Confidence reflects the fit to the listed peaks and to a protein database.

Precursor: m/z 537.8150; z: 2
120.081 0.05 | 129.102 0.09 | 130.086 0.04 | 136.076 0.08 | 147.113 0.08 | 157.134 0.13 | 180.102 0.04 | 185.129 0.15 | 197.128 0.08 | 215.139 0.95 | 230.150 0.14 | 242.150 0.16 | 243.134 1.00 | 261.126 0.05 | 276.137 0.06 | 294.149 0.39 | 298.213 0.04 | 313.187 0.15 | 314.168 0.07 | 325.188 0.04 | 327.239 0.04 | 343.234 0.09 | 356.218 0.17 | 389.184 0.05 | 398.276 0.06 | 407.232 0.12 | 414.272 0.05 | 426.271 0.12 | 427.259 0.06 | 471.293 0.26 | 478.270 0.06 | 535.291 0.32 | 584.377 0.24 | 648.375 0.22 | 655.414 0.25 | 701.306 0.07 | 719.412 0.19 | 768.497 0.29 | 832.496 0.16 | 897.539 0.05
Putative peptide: LELALGAIM(+15.99)K - 99%
Modified residues: oxidation on M9
Calculated monoisotopic mass: 1073.6155 Da
Intensity explained: 90%
Bonds covered: 8 of 9
Observed mass: 1073.615 Da
Residues the ladder does not order: L1-E2
Labelled peaks: {"129.102": "y1-H2O", "130.086": "y1-NH3", "147.113": "y1", "157.134": "int LA-CO", "185.129": "int LA", "215.139": "a2", "230.150": "y2-CH4SO", "242.150": "int ALG", "243.134": "b2", "261.126": "int IM(+15.99)", "276.137": "y2-H2O", "294.149": "y2", "298.213": "int LAL", "313.187": "int ALGA", "343.234": "y3-CH4SO", "356.218": "b3", "389.184": "int GAIM(+15.99)", "407.232": "y3", "414.272": "y4-CH4SO", "427.259": "b4", "471.293": "y5-CH4SO", "478.270": "y4", "535.291": "y5", "584.377": "y6-CH4SO", "648.375": "y6", "655.414": "y7-CH4SO", "719.412": "y7", "768.497": "y8-CH4SO", "832.496": "y8", "897.539": "y9-CH4SO"}

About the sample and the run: Species listed for the study: Spodoptera frugiperda and Trichoplusia ni. Recorded for this sample: strain: Sf21; material: cells; extract: tryptic peptides, high pH reversed-phase prefractionated; method: MaxQuant Andromeda peak list, HCD FTMS. The proteins had been digested by trypsin. Charge deconvolution was applied to those fragments whose charge was readable.